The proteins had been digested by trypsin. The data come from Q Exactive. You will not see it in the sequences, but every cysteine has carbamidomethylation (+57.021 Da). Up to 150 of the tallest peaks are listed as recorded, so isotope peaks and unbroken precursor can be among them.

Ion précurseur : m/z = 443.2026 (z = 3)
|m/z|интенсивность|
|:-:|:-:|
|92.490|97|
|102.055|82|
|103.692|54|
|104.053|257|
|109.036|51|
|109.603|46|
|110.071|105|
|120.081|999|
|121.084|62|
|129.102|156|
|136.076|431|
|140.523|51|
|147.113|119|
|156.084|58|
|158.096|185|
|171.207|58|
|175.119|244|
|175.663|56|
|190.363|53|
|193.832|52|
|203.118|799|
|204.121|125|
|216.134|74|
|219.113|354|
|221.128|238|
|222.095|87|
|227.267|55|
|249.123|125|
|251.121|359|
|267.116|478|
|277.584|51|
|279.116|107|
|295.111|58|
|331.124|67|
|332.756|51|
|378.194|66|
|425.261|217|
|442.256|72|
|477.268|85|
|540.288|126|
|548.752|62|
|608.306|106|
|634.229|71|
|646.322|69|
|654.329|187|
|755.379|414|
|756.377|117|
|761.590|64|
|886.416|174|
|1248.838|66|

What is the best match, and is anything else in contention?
{"FMYMTNDLHR": 0.99}

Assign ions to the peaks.
175.119 = y1, 425.261 = y3, 540.288 = y4, 654.329 = y5, 755.379 = y6, 378.194 = y6 2+, 886.416 = y7, 279.116 = b2, 251.121 = a2, 267.116 = MY-CO internal, 295.111 = MY internal, 331.124 = TND internal, 104.053 = immonium M, 110.071 = immonium H, 120.081 = immonium F, 136.076 = immonium Y, 121.084 = immonium F iso1, 756.377 = y6 iso1

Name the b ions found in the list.
b2.